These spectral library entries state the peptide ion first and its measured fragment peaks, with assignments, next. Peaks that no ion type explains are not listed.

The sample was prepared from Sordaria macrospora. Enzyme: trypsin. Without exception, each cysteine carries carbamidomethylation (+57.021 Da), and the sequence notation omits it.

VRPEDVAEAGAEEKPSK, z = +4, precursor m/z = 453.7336
129.102	9	y1-H2O
130.086	2	y1-NH3
147.112	4	y1
173.092	15	int AE-CO
183.077	4	int AE-H2O
199.107	2	int PE-CO
201.087	16	int AE
227.101	2	int PE
234.145	3	y2
239.150	11	b2-NH3
240.133	3	int EK-H2O
256.177	6	b2
258.109	3	int EAG
258.145	2	int EK
259.093	2	int EE
272.123	1	int AEA
299.153	2	b5^2
313.186	2	y3-H2O
329.145	2	int AEAG
331.197	19	y3
342.129	6	int PED
348.687	2	b6^2
359.193	1	y6^2
384.205	1	b7^2
387.149	1	int GAEE
458.740	16	y9^2
482.271	5	b4
523.262	6	y10^2
570.323	3	y5-H2O
579.288	1	b5-H2O
588.333	11	y5
597.298	100	b5
696.368	37	b6
699.366	9	y6-H2O
717.376	16	y6
739.412	2	a7
767.402	12	b7
788.414	12	y7
845.432	38	y8
896.440	2	b8
916.467	13	y9
1027.504	19	y10-H2O
1116.552	11	y11
Probability: 99%

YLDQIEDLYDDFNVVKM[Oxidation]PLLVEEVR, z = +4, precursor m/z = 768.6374
211.143	2	int PL
214.119	2	int NV
228.170	9	int VK
229.117	2	int LD
242.149	2	int QI
244.092	14	int DQ
249.159	17	a2
262.119	2	int FN
274.187	18	y2
277.154	12	b2
340.149	3	int IED-H2O
357.178	11	int LDQ
358.159	4	int IED
377.143	2	int DFN
392.180	9	b3
394.123	6	int YDD
403.232	6	y3
492.168	4	int DDFN
520.238	12	b4
532.272	33	y4
605.328	5	a5
616.300	3	b5-NH3
631.340	66	y5
633.325	10	b5
744.426	100	y6
762.366	4	b6
771.448	3	y13^2
857.504	4	y7
877.401	22	b7
954.567	58	y8
959.990	3	y16^2
972.464	6	b8-H2O
990.463	20	b8
1041.542	3	y17^2
1101.584	10	y9
1165.684	5	y10-CH4SO
1229.669	3	y10
1264.752	3	y11-CH4SO
1328.750	4	y11
1383.586	5	b11
Probability: 99%

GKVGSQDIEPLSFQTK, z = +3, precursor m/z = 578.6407
129.102	19	y1-H2O
147.114	2	y1
169.098	2	b2-NH3
183.149	16	int PL-CO
186.123	13	b2
201.124	6	int LS
211.144	6	int PL
215.138	3	int IE-CO
216.097	1	int SQ
229.119	2	int DI
230.151	1	y2-H2O
243.135	1	int IE
244.092	2	int QD
248.160	6	y2
267.182	1	b3-H2O
276.133	3	int FQ
285.191	2	b3
298.176	4	int PLS
331.126	1	int SQD
336.669	1	b7^2
342.213	1	b4
358.208	4	y3-H2O
359.193	4	y3-NH3
363.165	4	int SFQ
376.219	6	y3
388.146	5	int GSQD
401.727	1	y7-H2O^2
410.731	17	y7^2
464.211	1	int SFQT
523.287	10	y4
557.300	2	b6
573.304	5	int PLSFQ
592.309	3	y5-H2O
610.319	56	y5
654.316	2	b7-H2O
655.306	2	b7-NH3
672.330	40	b7
674.355	2	int PLSFQT
705.389	2	y6-H2O
723.403	21	y6
757.423	4	a8
785.414	14	b8
802.439	8	y7-H2O
820.455	100	y7
896.450	2	b9-H2O
914.456	18	b9
931.488	11	y8-H2O
949.504	8	y8
Probability: 99%